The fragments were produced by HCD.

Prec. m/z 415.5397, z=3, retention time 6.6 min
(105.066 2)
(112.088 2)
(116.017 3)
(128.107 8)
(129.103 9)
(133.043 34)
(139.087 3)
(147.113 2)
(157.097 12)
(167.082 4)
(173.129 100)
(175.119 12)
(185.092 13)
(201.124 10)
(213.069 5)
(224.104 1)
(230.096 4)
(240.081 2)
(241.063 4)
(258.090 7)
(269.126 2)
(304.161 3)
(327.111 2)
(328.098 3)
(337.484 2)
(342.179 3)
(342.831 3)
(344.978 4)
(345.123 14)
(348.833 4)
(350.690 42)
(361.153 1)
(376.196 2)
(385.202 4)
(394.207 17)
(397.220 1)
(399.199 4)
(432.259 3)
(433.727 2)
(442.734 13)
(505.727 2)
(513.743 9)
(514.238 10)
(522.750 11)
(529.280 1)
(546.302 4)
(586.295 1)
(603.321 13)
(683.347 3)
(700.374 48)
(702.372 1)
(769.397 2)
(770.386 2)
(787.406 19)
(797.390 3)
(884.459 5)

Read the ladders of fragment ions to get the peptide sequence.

The 3+ precursor at m/z 415.5397 corresponds to a neutral mass of 1243.597 Da.

The y ions, taken from the C-terminus, build up from water plus a proton (19.018):
y1 175.119: +156.101 = R
y2 304.161: +129.042 = E
y3 432.259: +128.098 = K
y4 546.302: +114.043 = N
y5 603.321: +57.019 = G
y6 700.374: +97.053 = P
y7 787.406: +87.032 = S
y8 884.459: +97.053 = P
From: last y ion; to: whole peptide (MH+); difference: 360.15 = an unassigned stretch

b series, read from the N-terminus, beginning at a proton (1.007):
b2 201.124: +200.117 = a gap that may be L/I + S, or T + V (this step gives no order)
b3 361.153: +160.029 = C(+57.02)

Result: (200.117 Da)C(+57.02)PSPGNKER, incomplete where a mass is shown.

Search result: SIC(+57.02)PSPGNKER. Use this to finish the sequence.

200.117: SI, 200.116 by calculation
Peptide mass: 1243.598 Da (calculated).

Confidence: 99%
Annotated peaks:
* 112.088 = R-NH3 immonium
* 133.043 = C(cam) immonium
* 157.097 = PS-CO internal
* 167.082 = PS-H2O internal
* 173.129 = a2
* 175.119 = y1
* 185.092 = PS internal
* 201.124 = b2
* 230.096 = C(+57.02)P-CO internal
* 258.090 = C(+57.02)P internal
* 269.126 = PGN internal
* 304.161 = y2
* 327.111 = C(+57.02)PS-H2O internal
* 342.179 = y6-NH3++
* 345.123 = C(+57.02)PS internal
* 348.833 = y9+++
* 350.690 = y6++
* 361.153 = b3
* 385.202 = y7-H2O++
* 394.207 = y7++
* 397.220 = PGNK internal
* 432.259 = y3
* 433.727 = y8-H2O++
* 442.734 = y8++
* 513.743 = y9-H2O++
* 514.238 = y9-NH3++
* 522.750 = y9++
* 546.302 = y4
* 586.295 = y5-NH3
* 603.321 = y5
* 683.347 = y6-NH3
* 700.374 = y6
* 769.397 = y7-H2O
* 770.386 = y7-NH3
* 787.406 = y7
* 884.459 = y8